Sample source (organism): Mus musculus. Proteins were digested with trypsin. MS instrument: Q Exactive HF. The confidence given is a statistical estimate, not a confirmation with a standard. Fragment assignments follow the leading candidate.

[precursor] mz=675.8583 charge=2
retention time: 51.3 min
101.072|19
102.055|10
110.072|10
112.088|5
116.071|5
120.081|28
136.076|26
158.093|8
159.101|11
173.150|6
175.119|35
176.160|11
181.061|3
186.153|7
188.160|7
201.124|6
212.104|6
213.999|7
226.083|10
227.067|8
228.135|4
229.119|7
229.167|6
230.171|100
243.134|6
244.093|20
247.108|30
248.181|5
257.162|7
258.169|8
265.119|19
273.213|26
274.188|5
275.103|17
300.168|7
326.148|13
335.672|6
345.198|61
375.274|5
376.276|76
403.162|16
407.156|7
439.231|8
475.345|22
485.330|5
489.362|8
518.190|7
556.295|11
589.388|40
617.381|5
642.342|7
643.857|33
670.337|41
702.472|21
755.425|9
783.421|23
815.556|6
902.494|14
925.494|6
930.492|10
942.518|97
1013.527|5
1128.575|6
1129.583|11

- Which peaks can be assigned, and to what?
  112.088 [imm(R-NH3)] | 120.081 [imm(F)] | 158.093 [y1-NH3] | 175.119 [y1] | 230.171 [whole tag] | 257.162 [y2-NH3] | 274.188 [y2] | 326.148 [internal-PNN] | 345.198 [b1] | 439.231 [internal-PNNL] | 556.295 [b3] | 617.381 [y5-CH4SO] | 642.342 [a4] | 643.857 [p-CH4SO(2+)] | 670.337 [b4] | 755.425 [a5] | 783.421 [b5] | 902.494 [a6] | 930.492 [b6] | 942.518 [y8-CH4SO] | 1013.527 [b7-CH4SO]

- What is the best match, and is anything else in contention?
  [TMT6plex]-DPNNLFM[Oxidation]VR
Confidence: 0.99

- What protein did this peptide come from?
  26S proteasome non-ATPase regulatory subunit 2 (Psmd2, Q8VDM4), residues 755 to 763.

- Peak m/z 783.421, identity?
  The ion b5 accounts for m/z 783.421: the first 5 residues (DPNNL), charge 1+.

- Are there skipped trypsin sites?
  None present.

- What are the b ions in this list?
  b1, b3, b4, b5 and b6.